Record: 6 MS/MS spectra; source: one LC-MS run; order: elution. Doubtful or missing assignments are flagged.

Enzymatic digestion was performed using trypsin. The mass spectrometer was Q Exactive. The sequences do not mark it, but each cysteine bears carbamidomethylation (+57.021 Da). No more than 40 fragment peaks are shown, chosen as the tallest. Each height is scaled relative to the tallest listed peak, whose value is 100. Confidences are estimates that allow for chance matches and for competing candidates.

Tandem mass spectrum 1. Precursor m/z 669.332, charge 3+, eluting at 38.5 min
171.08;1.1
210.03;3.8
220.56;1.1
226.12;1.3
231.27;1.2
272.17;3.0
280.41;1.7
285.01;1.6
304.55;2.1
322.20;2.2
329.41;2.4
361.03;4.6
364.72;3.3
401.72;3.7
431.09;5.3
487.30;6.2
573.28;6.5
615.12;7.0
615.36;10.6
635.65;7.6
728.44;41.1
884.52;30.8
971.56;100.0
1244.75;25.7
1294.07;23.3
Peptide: TPSASCCSALSGVLQSKPR
Probability correct: 0.90
Theoretical neutral mass: 2004.9721 Da
Stretches of unproven order: P2-L10, G12-V13, S16-K17, P18-R19
What each peak is: 971.56 = y9, 728.44 = y6, 884.52 = y8, 615.36 = y5, 635.65 = y18^3, 487.30 = y4, 364.72 = y6^2, 272.17 = y2

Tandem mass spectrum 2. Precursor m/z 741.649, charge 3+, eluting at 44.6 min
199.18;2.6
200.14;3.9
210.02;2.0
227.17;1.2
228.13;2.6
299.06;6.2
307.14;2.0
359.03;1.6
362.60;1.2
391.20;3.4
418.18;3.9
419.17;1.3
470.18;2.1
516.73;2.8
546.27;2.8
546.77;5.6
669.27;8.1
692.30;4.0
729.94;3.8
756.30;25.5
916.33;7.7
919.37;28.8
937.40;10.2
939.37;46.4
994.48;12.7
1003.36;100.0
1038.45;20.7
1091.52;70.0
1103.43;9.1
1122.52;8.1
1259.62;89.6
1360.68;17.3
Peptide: NLYCMPASLAVSCSSM(ox)QCK
Probability correct: 0.90
Theoretical neutral mass: 2221.9298 Da
Stretches of unproven order: N1-L2, C4-S8, L9-V11, S15-Q17, C18-K19
What each peak is: 1003.36 = y8, 939.37 = y8-CH4SO, 919.37 = b8-H2O, 756.30 = y6, 937.40 = b8, 669.27 = y5, 916.33 = y7, 692.30 = y6-CH4SO, 200.14 = a2, 418.18 = y3-NH3, 391.20 = b3, 228.13 = b2, 307.14 = y2

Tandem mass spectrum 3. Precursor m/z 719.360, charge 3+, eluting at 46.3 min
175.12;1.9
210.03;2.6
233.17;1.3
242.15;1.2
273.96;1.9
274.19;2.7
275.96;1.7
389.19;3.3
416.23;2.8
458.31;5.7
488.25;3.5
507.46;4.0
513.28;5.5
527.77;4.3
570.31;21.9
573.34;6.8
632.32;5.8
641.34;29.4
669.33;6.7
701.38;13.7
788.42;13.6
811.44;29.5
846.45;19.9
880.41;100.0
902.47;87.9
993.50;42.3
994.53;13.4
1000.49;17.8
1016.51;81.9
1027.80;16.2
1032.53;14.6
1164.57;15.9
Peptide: GLLHSDQELFNGGSQDALVR
Probability correct: 0.90
Theoretical neutral mass: 2155.0658 Da
Stretches of unproven order: G1-E8, S14-Q15, A17-L18
What each peak is: 880.41 = b8, 902.47 = y9, 1016.51 = y10, 993.50 = b9, 788.42 = y7, 573.34 = y5, 458.31 = y4, 488.25 = b9-H2O^2, 274.19 = y2, 175.12 = y1

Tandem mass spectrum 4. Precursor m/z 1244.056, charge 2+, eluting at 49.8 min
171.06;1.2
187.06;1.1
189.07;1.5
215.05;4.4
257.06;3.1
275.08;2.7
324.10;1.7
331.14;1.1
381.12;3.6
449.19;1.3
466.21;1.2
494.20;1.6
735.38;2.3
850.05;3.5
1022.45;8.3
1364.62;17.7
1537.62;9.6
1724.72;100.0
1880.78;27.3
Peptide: YCGILGVSTGDNLDCGNQRPFGS
Probability correct: 0.90
Theoretical neutral mass: 2486.0955 Da
Stretches of unproven order: Y1-C2, G6-V7, S8-D11, N12-D14, C15-S23
What each peak is: 1724.72 = y16, 1880.78 = y18, 1364.62 = y12, 1022.45 = y9, 381.12 = b3, 324.10 = b2, 494.20 = b4, 466.21 = a4, 331.14 = int(CGI)

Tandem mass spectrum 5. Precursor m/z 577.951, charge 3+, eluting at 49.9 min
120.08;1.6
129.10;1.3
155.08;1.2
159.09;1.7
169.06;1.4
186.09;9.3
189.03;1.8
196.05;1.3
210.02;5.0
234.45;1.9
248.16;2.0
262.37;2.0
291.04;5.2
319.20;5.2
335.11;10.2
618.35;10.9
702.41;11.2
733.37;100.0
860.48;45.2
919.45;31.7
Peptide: GQVGVGPMSWDDALATK
Probability correct: 0.90
Theoretical neutral mass: 1730.8298 Da
Stretches of unproven order: G1-Q2, V3-S9, D12-L14, T16-K17
What each peak is: 733.37 = y7, 919.45 = y8, 618.35 = y6, 186.09 = b2, 319.20 = y3, 248.16 = y2, 159.09 = imm. W, 169.06 = b2-NH3, 129.10 = y1-H2O, 155.08 = int(GP)

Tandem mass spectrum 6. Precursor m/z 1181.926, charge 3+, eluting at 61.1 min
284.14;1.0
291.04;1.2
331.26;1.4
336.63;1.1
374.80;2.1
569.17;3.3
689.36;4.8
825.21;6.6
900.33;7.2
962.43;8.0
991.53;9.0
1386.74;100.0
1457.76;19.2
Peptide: GILVSCSAGNAGPNQFSLANQAPWITTVGAGTIDR
Probability correct: 0.60
What each peak is: 1386.74 = y13, 1457.76 = y14, 689.36 = y7, 284.14 = int(PW)